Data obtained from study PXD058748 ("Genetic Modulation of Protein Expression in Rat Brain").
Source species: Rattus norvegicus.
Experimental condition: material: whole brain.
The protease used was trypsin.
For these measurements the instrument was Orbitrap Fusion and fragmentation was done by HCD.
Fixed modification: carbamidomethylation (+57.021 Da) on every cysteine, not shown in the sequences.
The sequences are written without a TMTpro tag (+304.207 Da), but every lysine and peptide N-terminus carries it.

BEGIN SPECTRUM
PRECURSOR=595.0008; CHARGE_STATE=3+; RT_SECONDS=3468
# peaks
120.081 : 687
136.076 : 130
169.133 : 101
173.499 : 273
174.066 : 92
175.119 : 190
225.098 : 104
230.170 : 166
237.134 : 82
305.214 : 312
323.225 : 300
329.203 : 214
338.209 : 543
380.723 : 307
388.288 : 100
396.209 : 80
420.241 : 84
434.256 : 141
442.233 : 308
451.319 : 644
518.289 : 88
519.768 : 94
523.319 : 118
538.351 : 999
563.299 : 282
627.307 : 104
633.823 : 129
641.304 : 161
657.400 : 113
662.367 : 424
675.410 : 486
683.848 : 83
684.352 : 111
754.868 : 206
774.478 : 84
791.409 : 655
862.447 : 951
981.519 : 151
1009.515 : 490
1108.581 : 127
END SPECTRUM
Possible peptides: {"EEVEAFVHSK": 0.99}
Modified residues: only the fixed ones
Monoisotopic mass: 1781.9809 Da
Precursor mass error: -0.2 ppm
Explained intensity: 70%
Bond coverage: 9 of 9
Neutral mass: 1781.981 Da
Ions assigned:
y1	451.32
y2	538.35
y3	675.41
y3(2+)	338.21
y4	774.48
b1	434.26
b2	563.30
b3	662.37
b4	791.41
b5	862.45
b6	1009.52
b7	1108.58
y3-H2O	657.40
y3-H2O(2+)	329.20
a6	981.52
HS internal	225.10
VH internal	237.13
immonium F	120.08
cleaved tag	305.21